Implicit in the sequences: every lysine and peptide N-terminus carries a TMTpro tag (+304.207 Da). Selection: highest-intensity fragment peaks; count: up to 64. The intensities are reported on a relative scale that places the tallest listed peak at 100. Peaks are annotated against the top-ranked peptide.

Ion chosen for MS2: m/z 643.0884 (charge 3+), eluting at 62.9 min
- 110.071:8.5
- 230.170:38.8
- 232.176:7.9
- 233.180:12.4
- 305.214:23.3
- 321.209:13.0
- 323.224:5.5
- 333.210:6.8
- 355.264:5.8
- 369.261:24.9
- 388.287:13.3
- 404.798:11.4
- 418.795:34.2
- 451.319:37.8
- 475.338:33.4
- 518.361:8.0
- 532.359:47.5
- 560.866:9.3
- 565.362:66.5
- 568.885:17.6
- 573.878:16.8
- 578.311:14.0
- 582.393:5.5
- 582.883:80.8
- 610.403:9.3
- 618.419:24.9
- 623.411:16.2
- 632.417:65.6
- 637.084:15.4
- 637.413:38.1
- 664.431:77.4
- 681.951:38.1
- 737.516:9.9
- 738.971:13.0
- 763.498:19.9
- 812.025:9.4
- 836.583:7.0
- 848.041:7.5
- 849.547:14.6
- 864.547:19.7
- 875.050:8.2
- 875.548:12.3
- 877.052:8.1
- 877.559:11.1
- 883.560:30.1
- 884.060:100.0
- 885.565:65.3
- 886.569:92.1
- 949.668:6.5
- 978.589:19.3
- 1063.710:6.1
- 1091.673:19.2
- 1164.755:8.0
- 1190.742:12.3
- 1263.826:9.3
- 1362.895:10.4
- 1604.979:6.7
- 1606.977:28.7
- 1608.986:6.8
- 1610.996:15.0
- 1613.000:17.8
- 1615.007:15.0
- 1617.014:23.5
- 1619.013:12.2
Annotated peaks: y1 451.319, y2 565.362, y3 664.431, y4 763.498, y5 864.547, y6 978.589, y7 1091.673, y8 1190.742, b1 737.516, b1++ 369.261, b2 836.583, b2++ 418.795, b3 949.668, b3++ 475.338, b4 1063.710, b4++ 532.359, b5 1164.755, b5++ 582.883, b6 1263.826, b6++ 632.417, b7 1362.895, b7++ 681.951, b8++ 738.971, b5-H2O++ 573.878, b6-H2O++ 623.411, precursor-H2O+++ 637.084, precursor-NH3+++ 637.413, intact tag 305.214
Match: KVLNTVVNK, 0.99
Theoretical neutral mass: 1926.2448 Da | Backbone bonds with an ion: 8 of 8 | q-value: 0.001 | Order not shown by the fragments: none

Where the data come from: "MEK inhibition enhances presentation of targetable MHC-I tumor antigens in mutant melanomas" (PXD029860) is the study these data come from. Sampled organism(s): Homo sapiens. Sample conditions: strain: SK-MEL-28; material: melanoma cells. Enzymatic digestion was performed using trypsin. The measurements used Orbitrap Exploris 480 as the mass spectrometer and HCD for fragmentation.